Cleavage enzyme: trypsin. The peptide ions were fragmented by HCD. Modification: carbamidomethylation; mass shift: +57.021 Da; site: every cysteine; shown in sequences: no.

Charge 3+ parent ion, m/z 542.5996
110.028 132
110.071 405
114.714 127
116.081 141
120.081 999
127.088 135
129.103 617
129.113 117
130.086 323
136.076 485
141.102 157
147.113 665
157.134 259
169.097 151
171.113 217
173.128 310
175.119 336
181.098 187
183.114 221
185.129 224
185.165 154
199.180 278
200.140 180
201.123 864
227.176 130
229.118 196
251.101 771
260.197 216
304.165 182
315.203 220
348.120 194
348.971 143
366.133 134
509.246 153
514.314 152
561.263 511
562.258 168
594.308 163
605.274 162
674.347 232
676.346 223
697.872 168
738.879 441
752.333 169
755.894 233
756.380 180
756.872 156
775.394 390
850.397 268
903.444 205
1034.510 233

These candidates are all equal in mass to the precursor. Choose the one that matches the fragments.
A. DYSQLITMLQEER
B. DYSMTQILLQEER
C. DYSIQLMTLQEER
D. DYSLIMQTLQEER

D, namely DYSLIMQTLQEER. Match counts for b and y ions: 6 for A, 6 for B, 7 for C and 9 for D.

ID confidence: 99%
Ions assigned: 129.113 [imm R]; 136.076 [imm Y]; 175.119 [y1]; 251.101 [a2]; 304.165 [y2]; 348.120 [b3-H2O]; 366.133 [b3]; 509.246 [y8-NH3²⁺]; 561.263 [y4]; 674.347 [y5]; 755.894 [y12²⁺]; 775.394 [y6]; 903.444 [y7]; 1034.510 [y8]